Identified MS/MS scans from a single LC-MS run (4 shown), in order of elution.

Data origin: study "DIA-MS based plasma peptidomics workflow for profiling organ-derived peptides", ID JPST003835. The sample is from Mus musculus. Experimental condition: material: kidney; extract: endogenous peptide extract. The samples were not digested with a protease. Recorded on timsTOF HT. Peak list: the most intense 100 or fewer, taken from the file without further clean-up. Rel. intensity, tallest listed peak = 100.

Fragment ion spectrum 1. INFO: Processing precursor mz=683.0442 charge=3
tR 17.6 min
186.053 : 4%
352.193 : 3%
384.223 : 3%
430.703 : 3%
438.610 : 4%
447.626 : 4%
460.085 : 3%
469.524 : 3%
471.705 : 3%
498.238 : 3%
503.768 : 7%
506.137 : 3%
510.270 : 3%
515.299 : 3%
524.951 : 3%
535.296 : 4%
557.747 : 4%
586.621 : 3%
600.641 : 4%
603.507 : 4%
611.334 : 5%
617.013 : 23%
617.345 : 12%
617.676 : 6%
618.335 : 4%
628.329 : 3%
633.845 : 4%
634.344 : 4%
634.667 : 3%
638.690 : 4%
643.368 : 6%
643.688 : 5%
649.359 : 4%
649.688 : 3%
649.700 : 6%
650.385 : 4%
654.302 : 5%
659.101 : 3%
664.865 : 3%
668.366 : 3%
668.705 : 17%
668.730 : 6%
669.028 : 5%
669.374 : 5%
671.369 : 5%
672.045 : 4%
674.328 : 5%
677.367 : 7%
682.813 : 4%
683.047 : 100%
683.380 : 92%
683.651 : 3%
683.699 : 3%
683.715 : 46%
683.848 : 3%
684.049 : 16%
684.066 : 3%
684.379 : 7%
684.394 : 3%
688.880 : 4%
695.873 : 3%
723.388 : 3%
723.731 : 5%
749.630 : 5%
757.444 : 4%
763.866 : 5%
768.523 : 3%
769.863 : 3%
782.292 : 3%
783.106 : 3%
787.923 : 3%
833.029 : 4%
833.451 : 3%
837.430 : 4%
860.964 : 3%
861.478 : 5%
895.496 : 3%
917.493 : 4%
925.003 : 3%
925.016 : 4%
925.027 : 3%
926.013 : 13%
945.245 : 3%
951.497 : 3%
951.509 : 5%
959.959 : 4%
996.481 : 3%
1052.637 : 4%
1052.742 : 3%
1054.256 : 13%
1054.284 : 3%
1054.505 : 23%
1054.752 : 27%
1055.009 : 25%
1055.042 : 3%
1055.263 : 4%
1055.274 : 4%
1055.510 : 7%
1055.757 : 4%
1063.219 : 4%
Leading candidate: TPKGSSLKIEERAEFLNK
Confidence: probable
Not ruled out: -
Calculated mass: 2046.1110 Da; Mass error: -0.1 ppm; Explained intensity: 45%; Observed mass: 2046.111 Da; Order not fixed by the main ion series: S5-L7, K8-E10, E11-K18
Ion assignments: [(503.768, "y8++"), (688.880, "y11++"), (860.964, "y15++"), (925.016, "y16++"), (617.013, "y16+++"), (649.359, "y17+++"), (384.223, "b4"), (671.369, "b7"), (352.193, "y6-H2O++"), (677.367, "precursor-NH3+++"), (683.047, "precursor+++"), (617.345, "y16+++ iso1"), (617.676, "y16+++ iso2"), (649.688, "y17+++ iso1"), (683.380, "precursor+++ iso1"), (683.715, "precursor+++ iso2"), (684.049, "precursor+++ iso3")]

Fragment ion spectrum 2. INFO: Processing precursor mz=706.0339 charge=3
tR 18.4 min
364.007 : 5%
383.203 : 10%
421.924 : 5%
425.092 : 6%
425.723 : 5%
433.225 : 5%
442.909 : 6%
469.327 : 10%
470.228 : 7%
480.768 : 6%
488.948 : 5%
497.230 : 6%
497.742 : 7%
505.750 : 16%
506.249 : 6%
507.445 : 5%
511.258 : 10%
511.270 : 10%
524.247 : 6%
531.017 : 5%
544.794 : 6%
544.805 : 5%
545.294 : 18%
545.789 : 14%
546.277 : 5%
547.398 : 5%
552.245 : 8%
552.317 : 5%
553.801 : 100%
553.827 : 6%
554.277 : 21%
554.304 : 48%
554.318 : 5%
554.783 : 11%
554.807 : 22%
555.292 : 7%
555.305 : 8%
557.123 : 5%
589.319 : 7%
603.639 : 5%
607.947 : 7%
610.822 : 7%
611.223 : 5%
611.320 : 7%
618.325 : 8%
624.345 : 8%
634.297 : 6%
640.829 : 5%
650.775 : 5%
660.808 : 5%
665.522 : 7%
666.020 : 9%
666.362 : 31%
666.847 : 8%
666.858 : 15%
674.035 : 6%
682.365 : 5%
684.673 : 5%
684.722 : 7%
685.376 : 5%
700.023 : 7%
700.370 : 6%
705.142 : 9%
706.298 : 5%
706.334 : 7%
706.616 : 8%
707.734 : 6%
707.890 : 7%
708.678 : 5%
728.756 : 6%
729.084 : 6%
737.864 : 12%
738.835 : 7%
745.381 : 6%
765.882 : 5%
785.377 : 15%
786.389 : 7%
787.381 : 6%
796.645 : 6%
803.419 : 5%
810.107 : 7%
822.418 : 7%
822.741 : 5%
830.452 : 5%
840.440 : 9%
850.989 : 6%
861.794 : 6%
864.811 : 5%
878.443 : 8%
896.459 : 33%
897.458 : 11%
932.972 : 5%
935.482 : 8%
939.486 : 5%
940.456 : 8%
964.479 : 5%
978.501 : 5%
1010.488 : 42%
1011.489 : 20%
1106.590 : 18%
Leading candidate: SKPNTEGAPGAPIGNTIQHVQ
Confidence: probable
Not ruled out: -
Calculated mass: 2115.0709 Da; Mass error: +4.2 ppm; Explained intensity: 56%; Observed mass: 2115.080 Da; Order not fixed by the main ion series: S1-A8, P9-G10, G14-T16, H19-Q21
Ion assignments: [(383.203, "y3"), (511.258, "y4"), (624.345, "y5"), (896.459, "y8"), (1106.590, "y10"), (553.801, "y10++"), (589.319, "y11++"), (666.362, "y13++"), (785.377, "b8"), (470.228, "b10++"), (1010.488, "b11"), (505.750, "b11++"), (554.277, "b12++"), (610.822, "b13++"), (803.419, "b17++"), (822.418, "y7-NH3"), (878.443, "y8-H2O"), (544.794, "y10-H2O++"), (545.294, "y10-NH3++"), (497.230, "b11-NH3++"), (737.864, "b16-H2O++"), (700.023, "precursor-H2O+++"), (506.249, "b11++ iso1"), (554.304, "y10++ iso1"), (554.783, "b12++ iso1"), (554.807, "y10++ iso2"), (555.305, "y10++ iso3"), (611.320, "b13++ iso1"), (666.858, "y13++ iso1"), (897.458, "y8 iso1"), (1011.489, "b11 iso1")]

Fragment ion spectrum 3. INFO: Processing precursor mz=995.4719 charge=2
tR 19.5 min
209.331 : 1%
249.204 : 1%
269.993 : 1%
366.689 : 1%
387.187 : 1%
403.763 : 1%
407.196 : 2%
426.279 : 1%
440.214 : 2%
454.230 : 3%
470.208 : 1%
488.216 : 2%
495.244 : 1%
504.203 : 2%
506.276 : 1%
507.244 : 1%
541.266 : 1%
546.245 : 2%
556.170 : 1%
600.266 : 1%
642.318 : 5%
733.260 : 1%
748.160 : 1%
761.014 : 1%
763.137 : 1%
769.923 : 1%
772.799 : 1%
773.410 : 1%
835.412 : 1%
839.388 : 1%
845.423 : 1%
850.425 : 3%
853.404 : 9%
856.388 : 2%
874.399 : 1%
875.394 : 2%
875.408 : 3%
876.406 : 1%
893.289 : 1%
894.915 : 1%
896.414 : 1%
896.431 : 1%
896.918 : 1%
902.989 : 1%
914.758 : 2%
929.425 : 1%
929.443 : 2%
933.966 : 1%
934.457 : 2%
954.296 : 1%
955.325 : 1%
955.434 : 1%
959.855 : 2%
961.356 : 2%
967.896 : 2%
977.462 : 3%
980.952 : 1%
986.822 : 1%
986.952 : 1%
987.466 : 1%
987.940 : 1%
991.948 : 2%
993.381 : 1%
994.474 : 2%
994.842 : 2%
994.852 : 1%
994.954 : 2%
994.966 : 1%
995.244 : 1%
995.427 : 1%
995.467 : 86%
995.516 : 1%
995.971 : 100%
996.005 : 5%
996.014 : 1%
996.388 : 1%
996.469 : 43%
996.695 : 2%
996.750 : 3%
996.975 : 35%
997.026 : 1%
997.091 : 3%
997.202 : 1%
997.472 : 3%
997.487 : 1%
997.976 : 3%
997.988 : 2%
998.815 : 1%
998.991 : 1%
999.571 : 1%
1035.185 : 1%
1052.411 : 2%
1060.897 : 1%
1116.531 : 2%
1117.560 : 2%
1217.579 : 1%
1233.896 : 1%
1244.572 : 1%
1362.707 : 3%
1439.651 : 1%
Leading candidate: TPSPASTMTPPSSGANPYAR
Confidence: probable
Not ruled out: -
Calculated mass: 1988.9262 Da; Mass error: +1.5 ppm; Explained intensity: 49%; Observed mass: 1988.929 Da; Order not fixed by the main ion series: T1-P2, S3-A5, P10-S12, S13-N16, P17-R20
Ion assignments: [(506.276, "y4"), (835.412, "y8"), (1116.531, "y11"), (1217.579, "y12"), (896.414, "y18++"), (454.230, "b5"), (541.266, "b6"), (642.318, "b7"), (874.399, "b9"), (856.388, "b9-H2O"), (986.952, "precursor-NH3++"), (995.467, "precursor++"), (896.918, "y18++ iso1"), (995.971, "precursor++ iso1")]

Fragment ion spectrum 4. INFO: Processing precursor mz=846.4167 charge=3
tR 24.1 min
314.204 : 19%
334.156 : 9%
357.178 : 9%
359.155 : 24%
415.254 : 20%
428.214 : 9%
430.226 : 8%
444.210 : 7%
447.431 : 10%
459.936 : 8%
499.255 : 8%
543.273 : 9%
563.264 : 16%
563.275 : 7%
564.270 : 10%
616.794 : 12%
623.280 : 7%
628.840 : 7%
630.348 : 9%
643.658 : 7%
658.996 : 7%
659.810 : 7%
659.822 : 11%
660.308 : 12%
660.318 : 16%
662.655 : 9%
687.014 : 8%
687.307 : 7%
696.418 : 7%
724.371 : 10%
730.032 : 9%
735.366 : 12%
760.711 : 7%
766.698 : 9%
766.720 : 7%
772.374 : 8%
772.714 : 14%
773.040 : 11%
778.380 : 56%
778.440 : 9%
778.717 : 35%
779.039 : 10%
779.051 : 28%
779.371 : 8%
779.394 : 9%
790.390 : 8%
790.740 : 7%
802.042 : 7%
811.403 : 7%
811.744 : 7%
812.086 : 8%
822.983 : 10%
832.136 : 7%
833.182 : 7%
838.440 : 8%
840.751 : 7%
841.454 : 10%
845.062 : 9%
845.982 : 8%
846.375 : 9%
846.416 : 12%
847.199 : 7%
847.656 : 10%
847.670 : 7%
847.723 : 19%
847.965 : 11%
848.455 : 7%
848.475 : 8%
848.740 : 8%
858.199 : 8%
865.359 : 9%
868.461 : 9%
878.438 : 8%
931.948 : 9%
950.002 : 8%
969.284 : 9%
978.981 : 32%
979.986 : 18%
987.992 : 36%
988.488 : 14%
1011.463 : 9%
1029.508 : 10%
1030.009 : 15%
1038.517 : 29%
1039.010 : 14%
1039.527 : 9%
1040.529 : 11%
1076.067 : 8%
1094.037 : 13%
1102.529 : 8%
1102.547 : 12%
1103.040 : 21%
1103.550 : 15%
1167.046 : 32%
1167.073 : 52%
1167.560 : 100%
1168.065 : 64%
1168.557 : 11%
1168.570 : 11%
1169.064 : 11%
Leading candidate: SLLTSQENSSTTSPARNSLTQEVS
Confidence: probable
Not ruled out: -
Calculated mass: 2536.2253 Da; Mass error: +1.2 ppm; Explained intensity: 29%; Observed mass: 2536.228 Da; Order not fixed by the main ion series: S1-L3, S5-Q6, E7-L19, V23-S24
Ion assignments: [(334.156, "y3"), (563.264, "y5"), (314.204, "b3"), (415.254, "b4"), (630.348, "b6"), (987.992, "b19++"), (1038.517, "b20++"), (1102.547, "b21++"), (1167.073, "b22++"), (444.210, "y4-H2O"), (978.981, "b19-H2O++"), (1029.508, "b20-H2O++"), (1030.009, "b20-NH3++"), (1094.037, "b21-NH3++"), (846.416, "precursor+++"), (357.178, "internal QEV"), (359.155, "internal TQE"), (564.270, "y5 iso1"), (988.488, "b19++ iso1"), (1039.010, "b20++ iso1"), (1103.040, "b21++ iso1"), (1103.550, "b21++ iso2")]